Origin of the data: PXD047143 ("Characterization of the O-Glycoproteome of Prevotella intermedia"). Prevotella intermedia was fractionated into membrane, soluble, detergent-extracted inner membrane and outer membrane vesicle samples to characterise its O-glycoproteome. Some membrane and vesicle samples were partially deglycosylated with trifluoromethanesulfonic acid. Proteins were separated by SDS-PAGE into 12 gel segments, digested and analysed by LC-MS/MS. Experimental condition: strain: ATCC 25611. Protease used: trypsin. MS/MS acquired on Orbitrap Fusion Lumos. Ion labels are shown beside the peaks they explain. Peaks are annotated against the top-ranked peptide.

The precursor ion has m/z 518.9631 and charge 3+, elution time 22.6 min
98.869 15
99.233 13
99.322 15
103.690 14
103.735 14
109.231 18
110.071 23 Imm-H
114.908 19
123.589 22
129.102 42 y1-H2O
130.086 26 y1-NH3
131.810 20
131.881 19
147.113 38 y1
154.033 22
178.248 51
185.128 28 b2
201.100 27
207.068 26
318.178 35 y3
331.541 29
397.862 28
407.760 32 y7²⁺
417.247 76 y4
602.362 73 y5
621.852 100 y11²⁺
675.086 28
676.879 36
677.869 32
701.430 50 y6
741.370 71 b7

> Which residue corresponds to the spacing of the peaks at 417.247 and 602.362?
Taking the difference yields 185.115, in agreement with lysine (K) with carbamidomethylation, residue mass 185.116.

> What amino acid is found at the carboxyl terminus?
K, that is, lysine.

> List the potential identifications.
LAQHGAYIVK[Carbamidomethyl]VGNK - probable

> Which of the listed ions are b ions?
b2 and b7.

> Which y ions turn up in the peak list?
y1, y3, y4, y5, y6, y7 and y11.

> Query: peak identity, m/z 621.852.
The ion y11²⁺ gives the peak at m/z 621.852; it corresponds to the last 11 residues (HGAYIVKVGNK), charge 2+.

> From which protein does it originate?
Uncharacterized protein (CTM46_00960, A0A2D3LHS0), residues 685 to 698; number of other genes with the same peptide: 13.